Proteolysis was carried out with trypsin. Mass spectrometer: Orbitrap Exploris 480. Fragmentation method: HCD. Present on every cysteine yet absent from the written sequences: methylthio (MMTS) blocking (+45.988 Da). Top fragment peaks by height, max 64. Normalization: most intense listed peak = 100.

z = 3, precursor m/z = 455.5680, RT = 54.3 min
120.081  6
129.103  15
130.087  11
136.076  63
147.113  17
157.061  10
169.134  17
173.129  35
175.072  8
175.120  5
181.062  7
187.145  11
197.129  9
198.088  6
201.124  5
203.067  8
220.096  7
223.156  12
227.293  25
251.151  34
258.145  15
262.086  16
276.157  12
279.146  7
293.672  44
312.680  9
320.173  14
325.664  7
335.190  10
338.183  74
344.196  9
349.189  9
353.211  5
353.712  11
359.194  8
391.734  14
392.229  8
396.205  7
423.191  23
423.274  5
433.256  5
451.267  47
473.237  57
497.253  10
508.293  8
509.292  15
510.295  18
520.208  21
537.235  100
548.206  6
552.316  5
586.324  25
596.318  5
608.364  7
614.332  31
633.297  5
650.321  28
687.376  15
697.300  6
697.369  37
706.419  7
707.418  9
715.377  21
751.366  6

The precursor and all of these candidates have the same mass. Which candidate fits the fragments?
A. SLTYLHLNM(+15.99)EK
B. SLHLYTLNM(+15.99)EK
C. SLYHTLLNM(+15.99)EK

B, peptide SLHLYTLNM(+15.99)EK. b and y ions matched: 8 for A, 12 for B and 8 for C.

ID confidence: 99%
Marked peaks:
y1-H2O+	129.103
y1-NH3+	130.087
immonium Y	136.076
y1+	147.113
a2+	173.129
b2+	201.124
LH-CO internal	223.156
LH internal	251.151
y2-H2O+	258.145
NM(+15.99) internal	262.086
y2+	276.157
b3-H2O+	320.173
y5++	325.664
b3+	338.183
b6-H2O++	349.189
y3-CH4SO+	359.194
y3+	423.191
a4+	423.274
b4-H2O+	433.256
b4+	451.267
y4-CH4SO+	473.237
y4-NH3+	520.208
y4+	537.235
y5-CH4SO+	586.324
b5-H2O+	596.318
b5+	614.332
y5-NH3+	633.297
y5+	650.321
b6-H2O+	697.369
b6+	715.377
y6+	751.366